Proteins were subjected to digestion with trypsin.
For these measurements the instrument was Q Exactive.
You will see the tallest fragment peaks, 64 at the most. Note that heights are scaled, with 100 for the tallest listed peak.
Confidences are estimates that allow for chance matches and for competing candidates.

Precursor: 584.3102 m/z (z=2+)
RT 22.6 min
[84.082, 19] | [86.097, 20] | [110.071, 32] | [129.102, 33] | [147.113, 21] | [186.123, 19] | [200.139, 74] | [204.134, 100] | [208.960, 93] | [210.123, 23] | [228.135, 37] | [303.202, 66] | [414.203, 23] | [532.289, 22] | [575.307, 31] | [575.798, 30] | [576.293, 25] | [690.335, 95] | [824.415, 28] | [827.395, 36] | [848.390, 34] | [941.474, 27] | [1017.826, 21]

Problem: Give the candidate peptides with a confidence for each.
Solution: QVIHGQSDVGK
ID confidence: high
Not ruled out: none

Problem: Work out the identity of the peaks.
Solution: 147.113 -> y1, 204.134 -> y2, 303.202 -> y3, 690.335 -> y7, 827.395 -> y8, 414.203 -> y8++, 228.135 -> b2, 129.102 -> y1-H2O, 186.123 -> y2-H2O, 210.123 -> b2-H2O, 848.390 -> b8-NH3, 200.139 -> a2, 575.307 -> prec-H2O++, 575.798 -> prec-NH3++, 84.082 -> Imm-K-NH3, 86.097 -> Imm-L/I, 110.071 -> Imm-H

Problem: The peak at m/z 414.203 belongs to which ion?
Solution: At m/z 414.203 the ion is y8++, which denotes the last 8 residues (HGQSDVGK), charge 2+.

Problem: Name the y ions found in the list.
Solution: y1, y2, y3, y7 and y8.

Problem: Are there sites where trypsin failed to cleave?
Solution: Missed sites: 0.